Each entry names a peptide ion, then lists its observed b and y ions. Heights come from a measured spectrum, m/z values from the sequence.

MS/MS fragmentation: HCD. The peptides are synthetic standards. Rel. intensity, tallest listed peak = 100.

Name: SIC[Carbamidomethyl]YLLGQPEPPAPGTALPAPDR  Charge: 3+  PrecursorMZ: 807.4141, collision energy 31
<175.119, 100> y1+
<201.123, 9> b2+
<278.148, 12> y5++
<361.154, 13> b3+
<387.199, 7> y3+
<497.769, 8> y10++
<555.289, 53> y5+
<630.341, 98> y13++
<637.301, 3> b5+
<668.373, 10> y6+
<739.410, 2> y7+
<743.388, 5> y15++
<750.385, 11> b6+
<892.471, 3> y18++
<935.466, 7> b8+
<994.532, 23> y10+
<1065.569, 2> y11+
<1259.674, 21> y13+
<1426.703, 3> b13+
<1485.770, 1> y15+

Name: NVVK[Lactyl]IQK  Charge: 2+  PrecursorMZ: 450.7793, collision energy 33
<147.113, 19> y1+
<214.119, 33> b2+
<275.171, 27> y2+
<313.187, 6> b3+
<344.224, 4> y5++
<388.255, 41> y3+
<513.303, 5> b4+
<588.372, 51> y4+
<626.387, 1> b5+
<687.440, 100> y5+
<786.508, 4> y6+

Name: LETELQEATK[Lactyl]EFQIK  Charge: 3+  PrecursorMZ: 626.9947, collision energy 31
<147.113, 71> y1+
<243.134, 100> b2+
<260.197, 40> y2+
<268.166, 2> y4++
<344.182, 34> b3+
<388.255, 31> y3+
<432.745, 13> y6++
<473.224, 45> b4+
<483.269, 31> y7++
<518.787, 5> y8++
<535.324, 53> y4+
<586.308, 25> b5+
<647.338, 8> y10++
<664.366, 81> y5+
<703.880, 1> y11++
<714.367, 19> b6+
<768.401, 2> y12++
<818.925, 2> y13++
<843.409, 14> b7+
<864.483, 56> y6+
<914.447, 5> b8+
<965.530, 53> y7+
<1015.494, 5> b9+
<1036.567, 23> y8+
<1165.610, 15> y9+
<1293.668, 5> y10+
<1344.653, 1> b11+
<1406.753, 3> y11+

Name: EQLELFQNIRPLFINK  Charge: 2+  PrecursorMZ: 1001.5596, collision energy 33
<147.113, 22> y1+
<258.108, 100> b2+
<261.156, 57> y2+
<371.193, 41> b3+
<374.240, 25> y3+
<500.235, 21> b4+
<521.308, 13> y4+
<613.319, 13> b5+
<731.445, 22> y6+
<751.946, 7> y12++
<760.388, 10> b6+
<887.546, 36> y7+
<888.446, 7> b7+
<1000.630, 21> y8+
<1114.673, 46> y9+
<1242.732, 72> y10+
<1271.674, 24> b10+
<1389.800, 97> y11+
<1502.884, 61> y12+
<1628.880, 10> b13+
<1631.927, 47> y13+
<1745.011, 16> y14+

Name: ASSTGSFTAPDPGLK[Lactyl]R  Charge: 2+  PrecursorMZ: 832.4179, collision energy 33
<159.076, 5> b2+
<175.119, 16> y1+
<246.108, 2> b3+
<375.235, 3> y2+
<491.210, 1> b6+
<587.317, 2> y10++
<642.393, 100> y5+
<757.420, 1> y6+
<854.473, 23> y7+
<925.510, 9> y8+
<1026.558, 11> y9+
<1173.626, 5> y10+
<1260.658, 3> y11+